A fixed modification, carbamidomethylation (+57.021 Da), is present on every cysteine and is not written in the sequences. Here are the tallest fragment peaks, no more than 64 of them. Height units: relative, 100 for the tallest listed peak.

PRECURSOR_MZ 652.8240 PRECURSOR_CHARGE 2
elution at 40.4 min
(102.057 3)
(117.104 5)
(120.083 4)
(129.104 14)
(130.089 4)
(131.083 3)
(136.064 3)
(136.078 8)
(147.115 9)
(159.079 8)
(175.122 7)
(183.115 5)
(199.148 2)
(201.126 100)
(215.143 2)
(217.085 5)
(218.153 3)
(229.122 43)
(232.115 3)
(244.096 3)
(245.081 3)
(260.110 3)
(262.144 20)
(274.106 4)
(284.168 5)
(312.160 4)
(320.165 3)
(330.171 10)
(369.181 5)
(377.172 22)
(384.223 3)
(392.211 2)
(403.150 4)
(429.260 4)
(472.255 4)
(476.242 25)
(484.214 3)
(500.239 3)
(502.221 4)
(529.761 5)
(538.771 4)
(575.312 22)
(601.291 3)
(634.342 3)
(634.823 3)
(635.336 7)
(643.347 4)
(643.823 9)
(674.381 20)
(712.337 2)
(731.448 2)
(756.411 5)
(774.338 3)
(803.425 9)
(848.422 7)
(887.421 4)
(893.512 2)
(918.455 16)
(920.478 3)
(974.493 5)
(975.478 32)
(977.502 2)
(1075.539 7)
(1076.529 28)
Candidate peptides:
* DLTGN(+0.98)EVVVDDK - 99%
Mods: deamidation on N5; Chemical formula: C54H89N13O24; Precursor error: +14.6 ppm; Source protein: Putative hemin transport system permease protein HrtB (BTBSAS_10223, A0A1D2KZ04); Neutral mass: 1303.633 Da; Order not fixed by the main ion series: D1-L2
Ion assignments: 147.115 y1; 262.144 y2; 377.172 y3; 476.242 y4; 575.312 y5; 674.381 y6; 803.425 y7; 918.455 y8; 975.478 y9; 1076.529 y10; 538.771 y10^2+; 229.122 b2; 330.171 b3; 502.221 b5; 129.104 y1-H2O; 130.089 y1-NH3; 529.761 y10-H2O^2+; 312.160 b3-H2O; 369.181 b4-H2O; 484.214 b5-H2O; 201.126 a2; 643.823 p-H2O^2+; 131.083 internal-TG-CO; 159.079 internal-TG; 199.148 internal-VV; 215.143 internal-LT; 217.085 internal-N(+0.98)E-CO; 245.081 internal-N(+0.98)E; 274.106 internal-TGN(+0.98); 403.150 internal-TGN(+0.98)E; 102.057 immonium E

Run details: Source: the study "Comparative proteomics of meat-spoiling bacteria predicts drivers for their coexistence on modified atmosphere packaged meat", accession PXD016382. Sample conditions: material: bacterial cells; medium: meat simulation medium; time: exponential growth phase. Enzymatic digestion was performed using trypsin. Fragmentation was carried out by HCD, with Q Exactive HF-X as the instrument.